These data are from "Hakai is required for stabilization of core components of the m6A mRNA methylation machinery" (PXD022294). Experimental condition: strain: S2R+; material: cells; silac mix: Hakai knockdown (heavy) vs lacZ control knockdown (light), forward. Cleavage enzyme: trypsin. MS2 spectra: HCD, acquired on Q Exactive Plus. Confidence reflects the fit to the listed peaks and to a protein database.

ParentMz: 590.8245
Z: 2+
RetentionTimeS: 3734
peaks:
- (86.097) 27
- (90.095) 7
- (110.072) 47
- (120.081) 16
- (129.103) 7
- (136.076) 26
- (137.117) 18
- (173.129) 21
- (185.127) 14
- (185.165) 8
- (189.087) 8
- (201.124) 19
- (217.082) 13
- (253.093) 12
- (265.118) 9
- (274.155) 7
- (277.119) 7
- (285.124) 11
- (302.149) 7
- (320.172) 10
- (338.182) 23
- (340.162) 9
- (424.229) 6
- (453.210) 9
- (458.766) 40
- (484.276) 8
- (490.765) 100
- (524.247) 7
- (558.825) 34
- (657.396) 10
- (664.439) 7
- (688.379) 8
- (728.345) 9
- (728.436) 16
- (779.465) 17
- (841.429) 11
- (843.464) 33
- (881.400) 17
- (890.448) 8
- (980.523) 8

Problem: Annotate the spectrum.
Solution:
- 185.127: y1
- 657.396: y5
- 728.436: y6
- 843.464: y7
- 980.523: y8
- 490.765: y8^2
- 201.124: b2
- 338.182: b3
- 453.210: b4
- 524.247: b5
- 664.439: y6-64
- 779.465: y7-64
- 458.766: y8-64^2
- 320.172: b3-18
- 173.129: a2
- 558.825: precursor-64^2
- 253.093: internal HD
- 86.097: L/I immonium
- 110.072: H immonium

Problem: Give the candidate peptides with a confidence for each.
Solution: SLHDAIM[Oxidation]IVR[Label:13C(6)15N(4)] [very strong, 99%]

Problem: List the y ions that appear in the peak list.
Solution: y1, y5, y6, y7 and y8.

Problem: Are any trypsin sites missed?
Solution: None were missed.

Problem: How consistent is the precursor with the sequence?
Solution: By calculation the m/z is 590.8228, which means an error of +3.0 ppm.